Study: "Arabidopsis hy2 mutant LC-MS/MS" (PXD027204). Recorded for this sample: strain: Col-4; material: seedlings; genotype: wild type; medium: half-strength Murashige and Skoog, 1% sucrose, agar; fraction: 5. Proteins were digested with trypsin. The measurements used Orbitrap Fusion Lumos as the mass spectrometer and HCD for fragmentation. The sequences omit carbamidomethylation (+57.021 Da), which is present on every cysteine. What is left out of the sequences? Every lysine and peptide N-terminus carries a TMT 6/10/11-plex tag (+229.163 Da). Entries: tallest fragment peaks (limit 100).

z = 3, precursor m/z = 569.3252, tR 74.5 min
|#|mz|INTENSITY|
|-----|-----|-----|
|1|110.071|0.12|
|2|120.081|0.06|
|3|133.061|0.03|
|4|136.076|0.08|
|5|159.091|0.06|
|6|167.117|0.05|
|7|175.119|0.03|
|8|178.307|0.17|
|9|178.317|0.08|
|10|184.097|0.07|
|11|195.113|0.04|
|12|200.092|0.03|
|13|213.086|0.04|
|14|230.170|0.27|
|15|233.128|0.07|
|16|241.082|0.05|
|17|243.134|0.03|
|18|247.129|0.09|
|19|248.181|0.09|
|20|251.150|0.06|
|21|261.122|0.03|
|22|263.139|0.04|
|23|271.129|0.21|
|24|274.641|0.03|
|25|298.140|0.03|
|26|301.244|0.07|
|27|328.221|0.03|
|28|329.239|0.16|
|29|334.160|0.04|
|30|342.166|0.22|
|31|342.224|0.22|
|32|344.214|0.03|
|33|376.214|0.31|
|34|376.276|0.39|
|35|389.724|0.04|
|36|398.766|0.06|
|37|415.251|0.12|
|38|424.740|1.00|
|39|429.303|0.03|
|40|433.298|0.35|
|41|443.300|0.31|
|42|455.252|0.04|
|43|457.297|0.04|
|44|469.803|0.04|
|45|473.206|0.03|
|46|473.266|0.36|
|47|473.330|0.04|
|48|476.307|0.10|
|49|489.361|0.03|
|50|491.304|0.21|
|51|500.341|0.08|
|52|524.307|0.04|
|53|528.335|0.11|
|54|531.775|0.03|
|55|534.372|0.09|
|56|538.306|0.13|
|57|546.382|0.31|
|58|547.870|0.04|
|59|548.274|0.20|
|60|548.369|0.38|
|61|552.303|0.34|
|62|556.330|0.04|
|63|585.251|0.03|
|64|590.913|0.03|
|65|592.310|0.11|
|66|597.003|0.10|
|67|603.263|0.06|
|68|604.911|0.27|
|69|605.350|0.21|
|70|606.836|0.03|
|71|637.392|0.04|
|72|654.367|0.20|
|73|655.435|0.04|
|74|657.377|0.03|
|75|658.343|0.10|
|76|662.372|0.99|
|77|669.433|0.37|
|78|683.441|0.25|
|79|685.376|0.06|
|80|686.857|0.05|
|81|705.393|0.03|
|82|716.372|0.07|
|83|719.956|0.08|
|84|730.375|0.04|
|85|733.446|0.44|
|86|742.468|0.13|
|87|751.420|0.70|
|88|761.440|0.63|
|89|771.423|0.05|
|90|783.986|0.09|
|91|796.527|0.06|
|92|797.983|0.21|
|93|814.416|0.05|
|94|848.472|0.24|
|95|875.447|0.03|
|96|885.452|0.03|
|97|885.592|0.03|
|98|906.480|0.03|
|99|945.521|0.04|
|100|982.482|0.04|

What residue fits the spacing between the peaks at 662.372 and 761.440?
The separation is 99.068, consistent with valine (V) at residue mass 99.068.

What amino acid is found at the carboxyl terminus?
Lysine, symbol K.

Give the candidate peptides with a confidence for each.
VFEGVPPPYDK
Estimated probability: 99%

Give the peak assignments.
ion	m/z
y5^2	424.740
b4	662.372
y4	751.420
b5	761.440
a5	733.446
y1	376.276
y6^2	473.266
y4^2	376.214
cleaved tag	230.170
y5	848.472
b3	605.350
y2	491.304
y3	654.367
b1	329.239
b2	476.307
Y immonium	136.076
a1	301.244
internal PY-CO	233.128
F immonium	120.081
internal PP-CO	167.117
internal PP	195.113
y6	945.521
internal PY	261.122
internal PPYD	473.206